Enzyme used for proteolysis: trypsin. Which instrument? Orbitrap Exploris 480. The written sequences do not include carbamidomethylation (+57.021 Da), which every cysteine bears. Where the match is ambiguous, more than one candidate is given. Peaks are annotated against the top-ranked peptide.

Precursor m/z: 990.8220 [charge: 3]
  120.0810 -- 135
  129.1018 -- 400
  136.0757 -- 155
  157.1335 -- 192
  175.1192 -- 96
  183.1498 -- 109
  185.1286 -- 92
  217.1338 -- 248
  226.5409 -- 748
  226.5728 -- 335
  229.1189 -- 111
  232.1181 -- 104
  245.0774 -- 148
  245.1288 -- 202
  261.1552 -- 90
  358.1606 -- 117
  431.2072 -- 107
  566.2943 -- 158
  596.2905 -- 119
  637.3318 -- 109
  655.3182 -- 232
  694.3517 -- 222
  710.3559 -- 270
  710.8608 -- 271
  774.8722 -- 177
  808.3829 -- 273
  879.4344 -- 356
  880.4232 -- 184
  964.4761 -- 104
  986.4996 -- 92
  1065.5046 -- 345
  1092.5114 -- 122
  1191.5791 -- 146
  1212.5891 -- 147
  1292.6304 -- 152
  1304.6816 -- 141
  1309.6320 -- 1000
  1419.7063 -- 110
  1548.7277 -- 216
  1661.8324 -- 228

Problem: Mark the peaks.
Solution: 1309.6320 = y12; 129.1018 = y1-H2O; 879.4344 = y9; 1065.5046 = y10; 808.3829 = y8; 710.8608 = b12++ 13C; 710.3559 = b12++; 217.1338 = int. PF-CO; 655.3182 = y12++; 1661.8324 = b14; 694.3517 = y7; 1548.7277 = b13; 245.1288 = int. PF; 157.1335 = a2; 774.8722 = b13++; 566.2943 = y5; 136.0757 = imm Y; 1292.6304 = y12-NH3; 245.0774 = int. DE; 1212.5891 = y11; 1191.5791 = b10; 1304.6816 = b11; 120.0810 = imm F; 1092.5114 = b9; 596.2905 = b10++; 358.1606 = int. LDE; 229.1189 = int. EV; 1419.7063 = b12; 637.3318 = y6; 431.2072 = y9-H2O++; 185.1286 = b2; 261.1552 = y2

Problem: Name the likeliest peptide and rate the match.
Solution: ALKDEKDYEVLDEIPFWANGAGFTNK (99%)

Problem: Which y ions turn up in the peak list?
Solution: y2, y5, y6, y7, y8, y9, y10, y11 and y12.

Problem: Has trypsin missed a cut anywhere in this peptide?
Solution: The number of missed sites is 2: after K3 and K6.

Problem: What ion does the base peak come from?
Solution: You are looking at y12 at m/z 1309.6320, which corresponds to the last 12 residues (PFWANGAGFTNK), charge 1+.

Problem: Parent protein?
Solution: Dipeptidyl aminopeptidase/acylaminoacyl peptidase (Ferpe_1527, H9UDK2), residues 156 to 181.